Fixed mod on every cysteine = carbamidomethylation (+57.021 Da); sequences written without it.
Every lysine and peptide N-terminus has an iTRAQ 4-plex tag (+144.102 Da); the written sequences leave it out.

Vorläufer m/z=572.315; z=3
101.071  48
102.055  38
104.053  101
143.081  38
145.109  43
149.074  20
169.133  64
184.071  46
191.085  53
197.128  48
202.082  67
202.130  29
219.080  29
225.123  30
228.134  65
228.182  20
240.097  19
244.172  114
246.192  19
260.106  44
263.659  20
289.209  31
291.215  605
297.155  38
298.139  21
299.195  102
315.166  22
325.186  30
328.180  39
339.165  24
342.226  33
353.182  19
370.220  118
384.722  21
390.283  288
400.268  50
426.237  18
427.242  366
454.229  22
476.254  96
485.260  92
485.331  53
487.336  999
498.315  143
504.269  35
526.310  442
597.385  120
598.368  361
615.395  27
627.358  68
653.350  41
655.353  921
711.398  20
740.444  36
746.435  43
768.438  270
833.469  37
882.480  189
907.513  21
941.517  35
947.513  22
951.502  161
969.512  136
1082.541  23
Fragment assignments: y1 = 291.215, y2 = 390.283, y3 = 487.336, y3^2 = 244.172, y4 = 615.395, y5 = 746.435, y6 = 833.469, y7 = 947.513, b1 = 202.130, b3 = 370.220, b4 = 427.242, b5 = 526.310, b6 = 655.353, b7 = 768.438, b8 = 882.480, b9 = 969.512, y4-H2O = 597.385, y4-NH3 = 598.368, b9-H2O = 951.502, b10-H2O = 1082.541, a3 = 342.226, a5 = 498.315, a6 = 627.358, a7 = 740.444, a9 = 941.517, int. PV-CO = 169.133, int. NS-H2O = 184.071, int. SM-CO = 191.085, int. PV = 197.128, int. NS = 202.082, int. SM = 219.080, int. LN = 228.134, int. MQ = 260.106, int. LNS-H2O = 297.155, int. LNS = 315.166, int. QPV = 325.186, int. PAGVE = 454.229, Q immonium = 101.071, E immonium = 102.055, M immonium = 104.053, whole tag = 145.109
Best hit: GPAGVELNSMQPVK - 0.90
Modifications: only the fixed ones; Matched intensity: 88%; Bond coverage: 12 of 13; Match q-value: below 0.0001; Source protein: Solute carrier family 2, facilitated glucose transporter member 3 (Slc2a3, P32037); Order not fixed by the main ion series: P2-A3

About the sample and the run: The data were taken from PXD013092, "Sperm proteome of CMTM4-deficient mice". The material is from Mus musculus. Sample details: material: sperm; itraq mix: Cmtm4 knockout and wild type. Protease used: trypsin. Instrument: Q Exactive.